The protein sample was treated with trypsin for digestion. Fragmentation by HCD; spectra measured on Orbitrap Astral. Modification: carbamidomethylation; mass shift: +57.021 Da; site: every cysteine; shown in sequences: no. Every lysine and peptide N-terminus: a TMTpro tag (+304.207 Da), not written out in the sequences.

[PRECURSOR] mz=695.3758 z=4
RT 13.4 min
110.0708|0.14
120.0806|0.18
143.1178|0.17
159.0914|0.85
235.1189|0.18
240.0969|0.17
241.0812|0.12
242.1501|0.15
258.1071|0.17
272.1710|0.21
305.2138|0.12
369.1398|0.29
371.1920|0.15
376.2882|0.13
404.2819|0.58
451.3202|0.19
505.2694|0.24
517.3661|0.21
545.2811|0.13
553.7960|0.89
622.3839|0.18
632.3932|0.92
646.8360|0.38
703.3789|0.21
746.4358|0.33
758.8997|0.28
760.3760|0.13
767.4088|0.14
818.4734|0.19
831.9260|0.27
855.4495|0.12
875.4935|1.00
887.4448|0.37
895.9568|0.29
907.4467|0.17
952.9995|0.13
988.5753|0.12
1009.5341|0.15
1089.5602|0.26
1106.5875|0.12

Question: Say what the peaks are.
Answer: 110.07 imm H | 159.09 imm W | 235.12 PH internal | 240.10 QE-H2O internal | 242.15 LQ internal | 258.11 QE internal | 272.17 y(2) | 305.21 whole tag | 371.19 LQE internal | 376.29 a(1) | 404.28 b(1) | 505.27 y(8)^2+ | 517.37 b(2) | 545.28 y(9)-NH3^2+ | 553.80 y(9)^2+ | 632.39 b(3) | 646.84 y(10)^2+ | 703.38 y(11)^2+ | 758.90 y(12)-NH3^2+ | 767.41 y(12)^2+ | 818.47 b(4) | 831.93 y(13)^2+ | 855.45 y(7)-NH3 | 875.49 b(5) | 887.44 y(14)-NH3^2+ | 895.96 y(14)^2+ | 988.58 b(6) | 1009.53 y(8) | 1089.56 y(9)-NH3 | 1106.59 y(9)

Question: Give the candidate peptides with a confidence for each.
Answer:
* VLDWGLQEQLWPHMEALRPR - high, 99%

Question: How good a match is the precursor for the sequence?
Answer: Using the theoretical m/z of 695.3763, one obtains an error of -0.7 ppm.

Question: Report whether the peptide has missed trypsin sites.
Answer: It has none.